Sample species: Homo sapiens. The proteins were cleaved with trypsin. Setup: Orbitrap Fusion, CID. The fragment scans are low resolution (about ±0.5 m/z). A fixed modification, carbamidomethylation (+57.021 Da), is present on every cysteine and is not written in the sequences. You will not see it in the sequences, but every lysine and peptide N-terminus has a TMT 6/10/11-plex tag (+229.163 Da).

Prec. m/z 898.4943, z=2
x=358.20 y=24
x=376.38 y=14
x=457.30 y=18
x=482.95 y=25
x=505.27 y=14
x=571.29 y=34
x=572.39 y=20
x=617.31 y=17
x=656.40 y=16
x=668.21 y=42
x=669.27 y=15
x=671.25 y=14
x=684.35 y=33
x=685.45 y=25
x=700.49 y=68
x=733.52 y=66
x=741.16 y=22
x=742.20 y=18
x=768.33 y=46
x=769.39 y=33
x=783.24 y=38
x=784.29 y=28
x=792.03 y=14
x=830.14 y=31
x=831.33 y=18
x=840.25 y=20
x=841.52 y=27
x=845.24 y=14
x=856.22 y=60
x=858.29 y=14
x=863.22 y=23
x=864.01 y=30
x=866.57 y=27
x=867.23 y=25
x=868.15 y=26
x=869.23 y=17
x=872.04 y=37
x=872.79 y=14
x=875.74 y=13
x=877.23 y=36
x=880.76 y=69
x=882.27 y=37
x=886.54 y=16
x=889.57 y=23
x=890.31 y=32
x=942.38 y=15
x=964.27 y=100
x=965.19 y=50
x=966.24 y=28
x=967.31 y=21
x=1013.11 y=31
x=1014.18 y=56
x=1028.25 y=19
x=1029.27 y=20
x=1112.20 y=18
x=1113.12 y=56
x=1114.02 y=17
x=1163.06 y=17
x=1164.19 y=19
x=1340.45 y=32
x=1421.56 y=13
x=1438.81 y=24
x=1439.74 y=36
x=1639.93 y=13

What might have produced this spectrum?
QVNIVGTSPPSQPSR (prob. 98%)

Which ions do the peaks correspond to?
358.20 b1; 457.30 b2; 571.29 b3; 656.40 a4; 671.25 y6; 684.35 b4; 768.33 y7; 889.57 p-H2O++; 1438.81 y14